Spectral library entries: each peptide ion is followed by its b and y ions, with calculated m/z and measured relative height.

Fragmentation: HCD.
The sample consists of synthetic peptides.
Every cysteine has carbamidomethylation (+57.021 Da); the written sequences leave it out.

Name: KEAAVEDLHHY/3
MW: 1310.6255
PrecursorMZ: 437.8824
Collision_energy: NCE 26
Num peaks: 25
182.081 26 y1+
228.603 10 y3++
258.145 9 b2+
285.145 51 y4++
319.140 72 y2+
329.182 13 b3+
342.659 17 y5++
400.219 80 b4+
407.180 5 y6++
456.199 59 y3+
456.714 14 y7++
492.233 14 y8++
499.287 75 b5+
527.751 15 y9++
565.783 7 b10++
569.283 36 y4+
592.273 13 y10++
628.330 13 b6+
684.310 89 y5+
743.357 51 b7+
813.353 100 y6+
856.441 5 b8+
912.421 26 y7+
983.458 10 y8+
993.500 18 b9+

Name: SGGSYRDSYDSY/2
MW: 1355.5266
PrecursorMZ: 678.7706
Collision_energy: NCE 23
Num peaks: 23
145.061 8 b2+
182.081 56 y1+
202.082 5 b3+
269.113 79 y2+
289.114 5 b4+
384.140 12 y3+
452.178 1 b5+
487.204 3 b9++
544.718 38 b10++
547.203 4 y4+
588.234 50 b11++
606.744 4 y10++
608.279 9 b6+
635.255 2 y11++
723.306 8 b7+
810.338 19 b8+
905.364 7 y7+
973.401 50 b9+
1068.427 11 y8+
1088.428 100 b10+
1155.459 5 y9+
1175.460 48 b11+
1212.480 6 y10+

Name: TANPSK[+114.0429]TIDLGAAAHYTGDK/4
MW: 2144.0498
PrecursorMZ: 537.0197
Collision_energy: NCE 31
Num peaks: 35
147.113 18 y1+
173.092 51 b2+
262.140 3 y2+
287.135 18 b3+
288.140 2 y8+++
319.161 5 y3+
357.182 5 b6++
360.669 9 y6++
396.188 11 y7++
420.209 11 y4+
431.706 19 y8++
467.225 14 y9++
495.736 72 y10++
552.278 43 y11++
558.953 3 y15+++
583.272 21 y5+
587.964 9 y16+++
609.791 85 y12++
620.315 100 y17+++
642.333 8 b12++
658.329 23 y18+++
666.333 20 y13++
713.358 5 b6+
716.857 22 y14++
720.331 30 y6+
791.368 24 y7+
814.405 11 b7+
837.926 7 y15++
862.405 28 y8+
881.442 5 y16++
929.968 6 y17++
933.442 8 y9+
990.464 34 y10+
1103.548 5 y11+
1218.575 6 y12+

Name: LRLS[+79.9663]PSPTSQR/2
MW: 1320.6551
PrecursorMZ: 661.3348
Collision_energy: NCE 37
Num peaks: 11
175.119 29 y1+
270.192 22 b2+
294.659 2 y5++
303.178 4 y2+
383.277 7 b3+
390.210 5 y3+
491.257 3 y4+
550.275 3 b4+
588.310 27 y5+
675.342 8 y6+
772.395 100 y7+

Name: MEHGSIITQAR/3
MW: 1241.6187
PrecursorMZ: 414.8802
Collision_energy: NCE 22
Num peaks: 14
175.119 5 y1+
238.135 12 y4++
246.156 8 y2+
294.677 6 y5++
328.147 2 b6++
374.215 23 y3+
384.689 2 b7++
398.149 2 b3+
475.262 100 y4+
542.203 9 b5+
556.296 1 y10++
588.346 14 y5+
655.287 44 b6+
768.371 7 b7+

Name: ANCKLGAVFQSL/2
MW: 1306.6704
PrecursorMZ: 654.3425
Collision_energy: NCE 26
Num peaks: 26
132.102 15 y1+
186.087 17 b2+
219.134 64 y2+
346.118 16 b3+
347.193 24 y3+
358.181 1 b7++
407.716 7 b8++
474.213 9 b4+
481.250 13 b9++
494.261 28 y4+
545.279 22 b10++
561.802 5 y10++
587.297 24 b5+
588.795 23 b11++
593.329 6 y5+
618.824 3 y11++
644.318 12 b6+
664.366 3 y6+
715.356 29 b7+
721.388 4 y7+
814.424 100 b8+
834.472 6 y8+
961.492 49 b9+
1089.551 35 b10+
1122.598 18 y10+
1176.583 3 b11+

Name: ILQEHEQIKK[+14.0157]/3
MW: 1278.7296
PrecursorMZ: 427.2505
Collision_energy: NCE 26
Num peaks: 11
227.175 7 b2+
289.223 2 y2+
398.737 5 y6++
463.259 7 y7++
527.288 43 y8++
530.366 2 y4+
583.830 100 y9++
659.409 3 y5+
796.468 4 y6+
878.437 1 b7+
925.510 4 y7+

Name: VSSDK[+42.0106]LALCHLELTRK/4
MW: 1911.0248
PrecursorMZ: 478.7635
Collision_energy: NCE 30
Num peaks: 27
147.113 1 y1+
187.108 7 b2+
280.140 4 b5++
303.214 2 y2+
389.167 3 b4+
390.553 2 y9+++
404.262 3 y3+
414.233 2 y10+++
448.769 15 y7++
508.629 4 y12+++
517.346 7 y4+
528.785 34 y8++
546.971 2 y13+++
559.272 21 b5+
575.982 4 y14+++
585.327 48 y9++
604.993 3 y15+++
620.845 100 y10++
646.388 12 y5+
672.356 5 b6+
677.387 35 y11++
743.393 1 b7+
759.472 12 y6+
762.440 8 y12++
819.953 8 y13++
896.531 8 y7+
1056.562 3 y8+

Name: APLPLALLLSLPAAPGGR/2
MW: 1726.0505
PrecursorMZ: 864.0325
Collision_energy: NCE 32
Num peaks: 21
169.097 41 b2+
175.119 8 y1+
282.181 59 b3+
379.234 5 b4+
386.215 21 y4+
492.318 9 b5+
563.355 15 b6+
625.342 100 y7+
676.439 13 b7+
723.446 24 y15++
738.426 23 y8+
789.523 15 b8+
825.458 81 y9+
902.607 6 b9+
938.542 82 y10+
1051.626 59 y11+
1164.710 57 y12+
1235.747 34 y13+
1348.831 8 y14+
1445.884 52 y15+
1558.968 15 y16+

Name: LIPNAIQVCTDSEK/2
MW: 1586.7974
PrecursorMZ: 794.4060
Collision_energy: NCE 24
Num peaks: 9
227.175 4 b2+
681.322 100 y12++
737.864 1 y13++
739.293 3 y6+
838.361 2 y7+
966.420 5 y8+
1079.504 3 y9+
1150.541 2 y10+
1361.637 8 y12+

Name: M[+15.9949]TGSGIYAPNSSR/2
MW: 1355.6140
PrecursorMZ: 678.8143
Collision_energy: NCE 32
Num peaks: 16
175.119 5 y1+
249.090 33 b2+
262.151 3 y2+
306.112 3 b3+
349.183 3 y3+
393.144 4 b4+
450.165 4 b5+
463.226 3 y4+
560.279 62 y5+
631.316 45 y6+
794.379 100 y7+
907.463 14 y8+
964.485 36 y9+
1051.517 21 y10+
1108.538 44 y11+
1209.586 9 y12+